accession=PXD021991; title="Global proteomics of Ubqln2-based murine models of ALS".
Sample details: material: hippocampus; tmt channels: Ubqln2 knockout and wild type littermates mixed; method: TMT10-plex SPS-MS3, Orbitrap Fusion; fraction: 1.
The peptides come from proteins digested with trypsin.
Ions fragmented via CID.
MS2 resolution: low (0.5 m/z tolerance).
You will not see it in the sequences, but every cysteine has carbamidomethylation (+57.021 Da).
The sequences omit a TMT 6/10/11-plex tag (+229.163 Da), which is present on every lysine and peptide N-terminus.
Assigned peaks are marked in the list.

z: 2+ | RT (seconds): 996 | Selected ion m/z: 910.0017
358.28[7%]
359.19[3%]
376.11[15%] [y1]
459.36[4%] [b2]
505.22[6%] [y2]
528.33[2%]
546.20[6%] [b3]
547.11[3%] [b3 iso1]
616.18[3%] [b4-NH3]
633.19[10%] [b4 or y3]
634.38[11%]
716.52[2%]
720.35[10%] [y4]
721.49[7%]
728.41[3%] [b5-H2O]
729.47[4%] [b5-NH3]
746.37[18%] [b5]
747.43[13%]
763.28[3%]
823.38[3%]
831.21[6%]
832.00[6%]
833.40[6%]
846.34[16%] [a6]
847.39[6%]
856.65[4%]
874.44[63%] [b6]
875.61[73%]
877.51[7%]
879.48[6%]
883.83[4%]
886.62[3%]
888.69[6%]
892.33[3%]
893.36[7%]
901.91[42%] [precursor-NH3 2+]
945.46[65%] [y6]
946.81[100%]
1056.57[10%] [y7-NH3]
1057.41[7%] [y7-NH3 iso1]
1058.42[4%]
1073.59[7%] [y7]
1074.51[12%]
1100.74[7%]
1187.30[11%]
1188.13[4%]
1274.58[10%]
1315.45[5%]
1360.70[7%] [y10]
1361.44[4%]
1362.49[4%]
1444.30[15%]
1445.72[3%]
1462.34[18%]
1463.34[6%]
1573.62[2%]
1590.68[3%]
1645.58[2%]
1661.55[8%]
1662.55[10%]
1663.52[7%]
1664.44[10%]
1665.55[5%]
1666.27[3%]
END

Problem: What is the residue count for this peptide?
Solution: 12 residues.

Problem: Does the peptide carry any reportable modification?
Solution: Modifications to report: none.

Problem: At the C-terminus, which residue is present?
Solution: Lysine (K).

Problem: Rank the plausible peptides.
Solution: QTSSLQPQSQEK (confidence 99%)

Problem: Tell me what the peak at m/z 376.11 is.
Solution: m/z 376.11 is assigned as y1, that is, the last residue (K), charge 1+.